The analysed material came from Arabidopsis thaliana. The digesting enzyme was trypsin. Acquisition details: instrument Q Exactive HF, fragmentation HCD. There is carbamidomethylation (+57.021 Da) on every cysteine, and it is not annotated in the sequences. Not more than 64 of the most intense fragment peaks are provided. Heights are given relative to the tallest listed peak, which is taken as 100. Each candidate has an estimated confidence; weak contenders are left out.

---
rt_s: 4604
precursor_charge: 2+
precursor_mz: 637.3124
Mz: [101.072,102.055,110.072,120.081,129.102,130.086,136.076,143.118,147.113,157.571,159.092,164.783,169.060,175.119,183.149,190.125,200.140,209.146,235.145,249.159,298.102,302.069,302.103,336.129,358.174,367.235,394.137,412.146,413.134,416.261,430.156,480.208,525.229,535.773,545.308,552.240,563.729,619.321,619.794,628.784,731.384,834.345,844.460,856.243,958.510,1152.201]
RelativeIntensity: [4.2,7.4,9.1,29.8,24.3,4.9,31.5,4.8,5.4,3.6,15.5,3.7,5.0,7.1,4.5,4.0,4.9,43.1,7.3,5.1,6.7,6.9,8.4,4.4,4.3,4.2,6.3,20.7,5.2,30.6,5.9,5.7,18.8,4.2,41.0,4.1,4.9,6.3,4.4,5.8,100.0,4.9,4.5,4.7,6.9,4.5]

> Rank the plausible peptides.
* EGENIWEGALR	0.99

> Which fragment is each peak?
a1 (102.055) | Imm-W (159.092) | b2-H2O (169.060) | y1 (175.119) | b3-H2O (298.102) | b4-H2O (412.146) | b4-NH3 (413.134) | y4 (416.261) | b4 (430.156) | b5-H2O (525.229) | y5 (545.308) | y6 (731.384) | y7 (844.460) | y8 (958.510)

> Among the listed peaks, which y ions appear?
y1, y4, y5, y6, y7 and y8.

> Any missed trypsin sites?
Missed sites: 0.

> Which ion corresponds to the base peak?
The identity of the m/z 731.384 peak is y6: the last 6 residues (WEGALR), charge 1+.